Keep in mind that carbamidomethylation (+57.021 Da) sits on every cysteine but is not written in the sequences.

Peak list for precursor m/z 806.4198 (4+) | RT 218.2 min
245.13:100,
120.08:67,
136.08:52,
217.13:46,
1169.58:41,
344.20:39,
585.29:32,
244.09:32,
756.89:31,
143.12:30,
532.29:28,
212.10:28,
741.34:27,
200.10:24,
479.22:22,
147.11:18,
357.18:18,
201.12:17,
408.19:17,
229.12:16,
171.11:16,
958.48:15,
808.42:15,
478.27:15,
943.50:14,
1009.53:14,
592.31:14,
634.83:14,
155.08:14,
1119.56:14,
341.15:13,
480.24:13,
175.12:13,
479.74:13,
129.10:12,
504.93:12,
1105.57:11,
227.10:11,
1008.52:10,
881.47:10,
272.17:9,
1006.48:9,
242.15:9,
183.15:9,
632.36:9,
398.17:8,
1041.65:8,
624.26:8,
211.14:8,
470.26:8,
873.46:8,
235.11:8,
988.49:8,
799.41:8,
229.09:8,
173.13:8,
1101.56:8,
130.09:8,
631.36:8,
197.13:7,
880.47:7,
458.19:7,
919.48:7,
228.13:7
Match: GAALSQTTEFLPFYALPFVPNPM[+15.9949]VHPSFK - 0.90
Chemical formula: C154H224N34O40S
Calculated monoisotopic mass: 3221.6260 Da
Error: +7.5 ppm
Intensity explained: 42%
Bond coverage: 9 of 28
Protein's organism: Homo sapiens
Precursor neutral mass: 3221.650 Da
Residues whose order the peaks leave open: G1-A3, L4-F10, P12-L16, P17-F18, P20-N21, P22-H25, P26-F28
Identified fragments: {"147.11": "y_1", "478.27": "y_4", "958.48": "y_8", "479.74": "y_8(2+)", "1169.58": "y_10", "585.29": "y_10(2+)", "634.83": "y_11(2+)", "756.89": "y_13(2+)", "504.93": "y_13(3+)", "1008.52": "y_26(3+)", "200.10": "b_3", "1006.48": "b_10", "1119.56": "b_11", "129.10": "y_1-H2O", "130.09": "y_1-NH3", "1105.57": "y_10-CH4SO", "1101.56": "b_11-H2O", "344.20": "int PFV", "408.19": "int PFY", "592.31": "int PFYAL", "120.08": "F immonium", "136.08": "Y immonium"}

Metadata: Sample species: Homo sapiens. Recorded for this sample: strain: SUM159; material: cancer cells; resistance: MZ1-resistant; extract: total proteome. The peptides result from digestion with trypsin. The technique used to fragment the peptides was HCD.